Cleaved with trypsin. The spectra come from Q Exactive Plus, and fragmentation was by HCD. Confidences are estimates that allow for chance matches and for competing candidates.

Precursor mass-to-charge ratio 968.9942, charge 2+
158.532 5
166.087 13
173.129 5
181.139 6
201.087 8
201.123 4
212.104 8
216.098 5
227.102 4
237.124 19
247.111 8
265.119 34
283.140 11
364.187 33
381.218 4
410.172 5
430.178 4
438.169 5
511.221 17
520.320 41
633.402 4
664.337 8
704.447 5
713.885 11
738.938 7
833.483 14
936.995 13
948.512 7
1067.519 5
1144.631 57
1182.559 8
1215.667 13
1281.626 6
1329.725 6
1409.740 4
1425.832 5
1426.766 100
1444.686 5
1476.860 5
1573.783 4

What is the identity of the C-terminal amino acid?
That is arginine (R).

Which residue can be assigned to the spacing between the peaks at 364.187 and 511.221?
The separation is 147.034, consistent with methionine (M) with oxidation at residue mass 147.035.

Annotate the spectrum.
181.139 -> y1; 520.320 -> y4; 633.402 -> y5; 704.447 -> y6; 833.483 -> y7; 948.512 -> y8; 1144.631 -> y10; 1215.667 -> y11; 1426.766 -> y13; 713.885 -> y13²⁺; 265.119 -> b2; 364.187 -> b3; 511.221 -> b4; 1409.740 -> y13-NH3; 247.111 -> b2-H2O; 237.124 -> a2; 936.995 -> p-CH4SO²⁺; 201.087 -> internal-EA; 212.104 -> internal-PN; 283.140 -> internal-PNA; 410.172 -> internal-YVM[Oxidation]; 430.178 -> internal-M[Oxidation]PNA

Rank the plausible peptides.
TYVM[Oxidation]PNAPVDEAIPLER[Label:13C(6)]
Probability: 0.99

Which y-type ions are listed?
y1, y4, y5, y6, y7, y8, y10, y11 and y13.

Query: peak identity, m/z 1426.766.
You are looking at y13 at m/z 1426.766, which corresponds to the last 13 residues (PNAPVDEAIPLER), charge 1+.

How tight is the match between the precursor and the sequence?
Theory gives m/z 968.9926; the error is then +1.6 ppm.